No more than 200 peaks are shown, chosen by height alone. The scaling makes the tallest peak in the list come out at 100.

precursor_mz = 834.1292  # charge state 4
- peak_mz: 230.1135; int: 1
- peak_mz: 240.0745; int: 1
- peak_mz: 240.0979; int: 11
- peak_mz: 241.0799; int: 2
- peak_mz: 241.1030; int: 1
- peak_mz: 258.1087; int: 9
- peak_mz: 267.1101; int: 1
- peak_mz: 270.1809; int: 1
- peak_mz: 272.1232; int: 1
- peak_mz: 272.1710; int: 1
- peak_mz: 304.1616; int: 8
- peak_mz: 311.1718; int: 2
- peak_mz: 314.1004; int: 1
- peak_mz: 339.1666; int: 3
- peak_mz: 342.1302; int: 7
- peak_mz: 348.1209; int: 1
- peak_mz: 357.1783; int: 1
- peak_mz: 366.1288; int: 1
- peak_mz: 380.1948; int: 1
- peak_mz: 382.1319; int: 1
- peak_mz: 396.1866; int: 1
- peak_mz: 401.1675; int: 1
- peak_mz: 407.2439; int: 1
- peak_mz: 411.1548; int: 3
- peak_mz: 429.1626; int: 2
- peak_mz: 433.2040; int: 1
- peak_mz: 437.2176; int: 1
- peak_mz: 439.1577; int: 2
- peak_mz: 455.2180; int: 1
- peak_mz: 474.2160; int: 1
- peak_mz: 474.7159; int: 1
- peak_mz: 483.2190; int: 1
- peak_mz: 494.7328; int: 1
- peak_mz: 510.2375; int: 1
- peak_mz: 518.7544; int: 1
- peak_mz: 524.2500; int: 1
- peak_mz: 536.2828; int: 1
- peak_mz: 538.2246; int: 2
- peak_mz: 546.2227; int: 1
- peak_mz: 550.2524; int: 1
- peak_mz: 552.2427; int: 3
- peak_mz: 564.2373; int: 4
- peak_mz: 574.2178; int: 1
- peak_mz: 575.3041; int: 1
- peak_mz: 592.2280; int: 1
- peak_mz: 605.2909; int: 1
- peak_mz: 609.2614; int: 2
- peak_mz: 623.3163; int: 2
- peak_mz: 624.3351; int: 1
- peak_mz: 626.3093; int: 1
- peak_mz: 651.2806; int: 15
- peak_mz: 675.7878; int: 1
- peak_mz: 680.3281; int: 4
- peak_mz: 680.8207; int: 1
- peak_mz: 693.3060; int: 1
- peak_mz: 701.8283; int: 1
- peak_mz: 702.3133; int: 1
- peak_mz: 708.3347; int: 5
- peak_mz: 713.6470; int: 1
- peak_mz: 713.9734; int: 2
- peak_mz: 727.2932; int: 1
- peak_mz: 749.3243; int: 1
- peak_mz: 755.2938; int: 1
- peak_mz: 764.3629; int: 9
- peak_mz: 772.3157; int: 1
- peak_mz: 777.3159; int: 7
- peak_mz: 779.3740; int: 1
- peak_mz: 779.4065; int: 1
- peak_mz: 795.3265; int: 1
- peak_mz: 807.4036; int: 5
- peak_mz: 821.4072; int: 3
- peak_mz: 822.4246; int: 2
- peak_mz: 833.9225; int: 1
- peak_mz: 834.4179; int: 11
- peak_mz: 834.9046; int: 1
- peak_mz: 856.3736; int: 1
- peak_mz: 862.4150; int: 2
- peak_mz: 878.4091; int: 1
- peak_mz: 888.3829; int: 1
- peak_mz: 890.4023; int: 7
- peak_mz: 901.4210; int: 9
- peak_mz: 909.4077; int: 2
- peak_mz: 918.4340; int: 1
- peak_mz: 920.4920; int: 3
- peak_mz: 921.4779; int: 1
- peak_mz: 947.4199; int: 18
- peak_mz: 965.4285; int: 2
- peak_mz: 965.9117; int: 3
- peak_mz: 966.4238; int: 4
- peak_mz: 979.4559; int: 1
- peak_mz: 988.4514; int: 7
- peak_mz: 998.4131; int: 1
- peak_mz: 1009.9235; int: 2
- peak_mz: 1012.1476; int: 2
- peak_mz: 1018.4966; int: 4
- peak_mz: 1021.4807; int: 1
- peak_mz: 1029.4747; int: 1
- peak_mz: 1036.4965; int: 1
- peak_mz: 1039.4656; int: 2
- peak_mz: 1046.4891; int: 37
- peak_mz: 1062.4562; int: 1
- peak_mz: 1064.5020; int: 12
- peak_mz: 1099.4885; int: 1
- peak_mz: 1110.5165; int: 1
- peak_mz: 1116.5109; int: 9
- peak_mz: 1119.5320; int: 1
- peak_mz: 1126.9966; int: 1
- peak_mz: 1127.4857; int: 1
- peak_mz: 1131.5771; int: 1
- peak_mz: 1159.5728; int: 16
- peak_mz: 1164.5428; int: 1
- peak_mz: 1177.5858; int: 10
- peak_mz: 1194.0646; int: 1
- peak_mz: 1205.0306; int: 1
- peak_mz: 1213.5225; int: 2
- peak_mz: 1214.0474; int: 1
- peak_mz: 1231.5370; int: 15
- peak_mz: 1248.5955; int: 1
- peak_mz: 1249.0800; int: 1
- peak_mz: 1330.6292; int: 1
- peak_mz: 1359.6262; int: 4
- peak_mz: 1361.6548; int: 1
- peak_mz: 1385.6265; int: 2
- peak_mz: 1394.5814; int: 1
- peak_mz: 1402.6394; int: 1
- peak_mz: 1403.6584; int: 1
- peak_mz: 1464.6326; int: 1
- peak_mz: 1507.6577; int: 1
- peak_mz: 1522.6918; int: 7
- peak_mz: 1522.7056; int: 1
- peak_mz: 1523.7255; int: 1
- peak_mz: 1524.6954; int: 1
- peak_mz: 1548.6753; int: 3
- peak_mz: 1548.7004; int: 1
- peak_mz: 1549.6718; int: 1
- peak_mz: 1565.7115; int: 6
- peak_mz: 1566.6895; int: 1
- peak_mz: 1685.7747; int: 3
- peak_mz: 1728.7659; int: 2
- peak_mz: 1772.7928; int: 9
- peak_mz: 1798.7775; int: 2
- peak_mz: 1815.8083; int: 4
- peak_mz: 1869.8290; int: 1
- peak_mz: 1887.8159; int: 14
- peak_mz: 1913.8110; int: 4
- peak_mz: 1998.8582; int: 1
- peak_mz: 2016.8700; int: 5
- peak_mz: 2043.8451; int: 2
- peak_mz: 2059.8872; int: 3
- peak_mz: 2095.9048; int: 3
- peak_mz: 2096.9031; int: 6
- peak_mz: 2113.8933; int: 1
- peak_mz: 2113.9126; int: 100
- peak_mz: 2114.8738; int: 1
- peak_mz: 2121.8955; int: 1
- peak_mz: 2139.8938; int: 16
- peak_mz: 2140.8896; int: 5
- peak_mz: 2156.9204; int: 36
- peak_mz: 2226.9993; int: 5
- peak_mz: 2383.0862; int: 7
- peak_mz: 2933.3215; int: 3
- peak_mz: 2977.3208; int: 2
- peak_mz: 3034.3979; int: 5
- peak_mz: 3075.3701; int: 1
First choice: not identified
Precursor neutral mass: 3332.488 Da

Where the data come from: organism=Enterobacter cloacae. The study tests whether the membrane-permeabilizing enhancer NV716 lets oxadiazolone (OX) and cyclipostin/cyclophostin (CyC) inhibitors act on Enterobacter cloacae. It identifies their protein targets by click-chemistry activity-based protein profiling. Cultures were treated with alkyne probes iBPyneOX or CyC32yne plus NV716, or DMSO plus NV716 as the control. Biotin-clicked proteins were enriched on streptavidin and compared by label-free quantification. The digesting enzyme was trypsin. Data acquired on Q Exactive Plus. Where isotope peaks gave a fragment's charge, it was converted to its singly charged m/z.